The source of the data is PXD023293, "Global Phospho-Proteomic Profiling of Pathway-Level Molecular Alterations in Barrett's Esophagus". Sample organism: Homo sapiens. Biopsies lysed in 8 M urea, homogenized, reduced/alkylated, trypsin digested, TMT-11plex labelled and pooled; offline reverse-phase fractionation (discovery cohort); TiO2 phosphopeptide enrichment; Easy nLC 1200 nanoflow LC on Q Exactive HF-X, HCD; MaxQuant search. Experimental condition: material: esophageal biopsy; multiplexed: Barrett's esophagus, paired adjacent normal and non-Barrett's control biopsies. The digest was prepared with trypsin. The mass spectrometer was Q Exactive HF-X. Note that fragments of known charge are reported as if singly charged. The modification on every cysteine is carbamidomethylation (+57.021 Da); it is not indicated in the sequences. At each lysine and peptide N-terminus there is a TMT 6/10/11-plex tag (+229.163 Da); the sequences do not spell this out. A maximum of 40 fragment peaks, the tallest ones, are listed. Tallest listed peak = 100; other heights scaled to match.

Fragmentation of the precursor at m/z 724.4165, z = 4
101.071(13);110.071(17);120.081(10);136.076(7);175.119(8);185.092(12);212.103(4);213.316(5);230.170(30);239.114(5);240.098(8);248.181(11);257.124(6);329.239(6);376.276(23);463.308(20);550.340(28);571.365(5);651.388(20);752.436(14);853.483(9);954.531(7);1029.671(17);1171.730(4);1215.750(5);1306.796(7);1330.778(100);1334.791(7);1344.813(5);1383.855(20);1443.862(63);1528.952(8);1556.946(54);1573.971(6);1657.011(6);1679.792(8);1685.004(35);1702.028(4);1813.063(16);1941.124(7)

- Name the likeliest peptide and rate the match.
  VLETKWN(deam)LLQQQTTTTSSK
Probability correct: 99%

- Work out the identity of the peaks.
  101.071 imm. Q, 230.170 tag ion, 257.124 internal QQ, 329.239 b1, 376.276 y1, 463.308 y2, 550.340 y3, 571.365 b3, 651.388 y4, 752.436 y5, 853.483 y6, 954.531 y7, 1029.671 b5, 1215.750 b6, 1330.778 b7, 1443.862 b8, 1528.952 a9, 1556.946 b9, 1657.011 a10, 1685.004 b10, 1813.063 b11, 1941.124 b12

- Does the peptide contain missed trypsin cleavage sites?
  Yes: after K5 (1 in all).

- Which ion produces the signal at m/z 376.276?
  The peak at m/z 376.276 is y1: the last residue (K), charge 1+.